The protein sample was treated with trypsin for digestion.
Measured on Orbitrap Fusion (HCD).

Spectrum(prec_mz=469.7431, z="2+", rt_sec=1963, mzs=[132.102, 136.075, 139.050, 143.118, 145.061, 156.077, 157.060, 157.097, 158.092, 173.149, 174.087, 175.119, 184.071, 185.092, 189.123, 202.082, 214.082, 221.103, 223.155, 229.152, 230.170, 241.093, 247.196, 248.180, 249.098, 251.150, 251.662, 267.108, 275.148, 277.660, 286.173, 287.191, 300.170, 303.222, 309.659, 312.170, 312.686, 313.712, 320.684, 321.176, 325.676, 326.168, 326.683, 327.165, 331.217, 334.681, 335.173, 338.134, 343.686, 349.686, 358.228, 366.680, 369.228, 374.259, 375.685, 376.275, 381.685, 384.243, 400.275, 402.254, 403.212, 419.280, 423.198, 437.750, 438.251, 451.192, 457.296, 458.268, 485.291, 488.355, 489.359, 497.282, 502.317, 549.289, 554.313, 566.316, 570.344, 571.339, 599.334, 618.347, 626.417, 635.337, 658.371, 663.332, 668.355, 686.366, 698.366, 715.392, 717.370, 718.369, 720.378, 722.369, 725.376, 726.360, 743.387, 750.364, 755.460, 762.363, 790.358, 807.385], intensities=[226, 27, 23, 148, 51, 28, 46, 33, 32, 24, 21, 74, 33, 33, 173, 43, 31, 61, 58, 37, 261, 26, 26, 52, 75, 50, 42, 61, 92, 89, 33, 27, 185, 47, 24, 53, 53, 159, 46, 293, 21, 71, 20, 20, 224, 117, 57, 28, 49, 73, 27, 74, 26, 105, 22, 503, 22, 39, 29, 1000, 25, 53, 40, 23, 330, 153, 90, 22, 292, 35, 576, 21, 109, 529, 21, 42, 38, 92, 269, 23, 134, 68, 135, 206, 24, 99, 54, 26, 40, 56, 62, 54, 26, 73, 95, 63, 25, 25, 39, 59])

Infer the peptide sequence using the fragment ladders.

For the precursor at m/z 469.7431 in charge state 2+, the neutral mass is 937.472 Da.

b series, read from the N-terminus, beginning at a proton (1.007):
b1 331.217: +330.210 = T with the terminal +229.16
b2 402.254: +71.037 = A
b3 549.289: +147.035 = M(+15.99)
b4 663.332: +114.043 = N
b5 750.364: +87.032 = S
b6 807.385: +57.021 = G
Step from the final b ion to the whole peptide (MH+ - H2O): 113.08 = L/I

The peptide assignment is (tmt)-TAM(ox)NSGL, for which the calculated mass is 937.474 Da. Caveat: nothing in these steps tells L from I.

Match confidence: 99%
Peak assignments:
ion	m/z
y1+	132.102
y2+	189.123
intact tag	230.170
a1+	303.222
b1+	331.217
a2+	374.259
b2-H2O+	384.243
b2+	402.254
b3-CH4SO+	485.291
b3+	549.289
b4-CH4SO+	599.334
a4+	635.337
b4+	663.332
b5-CH4SO+	686.366
a5+	722.369
b6-CH4SO+	743.387
b5+	750.364
b6-NH3+	790.358
b6+	807.385